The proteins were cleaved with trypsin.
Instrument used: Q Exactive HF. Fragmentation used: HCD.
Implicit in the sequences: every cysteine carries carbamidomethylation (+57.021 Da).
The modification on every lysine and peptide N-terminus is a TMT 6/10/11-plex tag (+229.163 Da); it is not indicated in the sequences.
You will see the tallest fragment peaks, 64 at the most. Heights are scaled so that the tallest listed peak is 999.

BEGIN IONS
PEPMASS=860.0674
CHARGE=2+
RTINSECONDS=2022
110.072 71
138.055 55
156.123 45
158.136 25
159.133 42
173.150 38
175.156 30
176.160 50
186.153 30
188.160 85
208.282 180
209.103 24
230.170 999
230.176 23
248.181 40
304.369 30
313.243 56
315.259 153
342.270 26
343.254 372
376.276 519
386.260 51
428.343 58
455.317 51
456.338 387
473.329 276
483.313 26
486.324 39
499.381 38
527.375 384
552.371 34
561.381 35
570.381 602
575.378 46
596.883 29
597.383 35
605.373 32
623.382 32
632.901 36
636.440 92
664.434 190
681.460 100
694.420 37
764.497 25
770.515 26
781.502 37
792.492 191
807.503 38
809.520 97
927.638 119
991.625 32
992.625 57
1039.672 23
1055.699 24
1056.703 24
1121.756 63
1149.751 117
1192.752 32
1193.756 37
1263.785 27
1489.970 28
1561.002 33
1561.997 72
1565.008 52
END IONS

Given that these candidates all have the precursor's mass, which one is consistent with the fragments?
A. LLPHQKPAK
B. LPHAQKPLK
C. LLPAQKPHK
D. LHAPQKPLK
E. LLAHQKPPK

Answer: E

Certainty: 99%
Marked peaks:
imm. H 110.072
internal AH 209.103
cleaved tag 230.170
a1 315.259
b1 343.254
y1 376.276
a2 428.343
y2-H2O 455.317
b2 456.338
y2 473.329
internal QK 486.324
a3 499.381
b3 527.375
y3-H2O 552.371
y3 570.381
b6²⁺ 575.378
y6²⁺ 596.883
y6²⁺ 13C 597.383
internal HQK 623.382
a4 636.440
b4 664.434
internal AHQK 694.420
a5 764.497
b5 792.492
y4 927.638
y5 1055.699
y5 13C 1056.703
a6 1121.756
b6 1149.751
y6 1192.752
y6 13C 1193.756
y7 1263.785